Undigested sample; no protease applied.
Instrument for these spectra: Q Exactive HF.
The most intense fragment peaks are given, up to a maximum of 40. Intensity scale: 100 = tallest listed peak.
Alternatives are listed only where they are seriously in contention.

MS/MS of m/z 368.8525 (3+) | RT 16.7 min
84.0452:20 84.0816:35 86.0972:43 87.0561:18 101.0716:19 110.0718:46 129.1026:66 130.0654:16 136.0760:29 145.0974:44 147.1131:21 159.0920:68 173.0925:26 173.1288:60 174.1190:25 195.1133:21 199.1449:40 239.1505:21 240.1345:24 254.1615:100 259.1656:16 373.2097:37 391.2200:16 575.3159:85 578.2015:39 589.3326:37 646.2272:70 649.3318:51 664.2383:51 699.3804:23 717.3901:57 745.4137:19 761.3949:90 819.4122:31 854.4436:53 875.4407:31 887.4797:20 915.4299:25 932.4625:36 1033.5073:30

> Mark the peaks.
y1 +K = 147.1131; y5 = 575.3159; y6 +W = 761.3949; y7 +N = 875.4407; y8 +G = 932.4625; y9 +T = 1033.5073; b2 +AT = 173.0925; y1-H2O = 129.1026; y8-NH3 = 915.4299; a2 = 145.0974; imm. Q-NH3 = 84.0452; imm. K-NH3 = 84.0816; imm. N = 87.0561; imm. Q = 101.0716; imm. W = 159.0920

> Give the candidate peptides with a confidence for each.
ATGNWGDQKK (very high, 99%)

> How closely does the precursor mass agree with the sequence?
The calculated m/z comes out at 368.8526, for an error of -0.3 ppm.

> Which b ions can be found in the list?
b2.

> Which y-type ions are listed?
y1, y5, y6, y7, y8 and y9.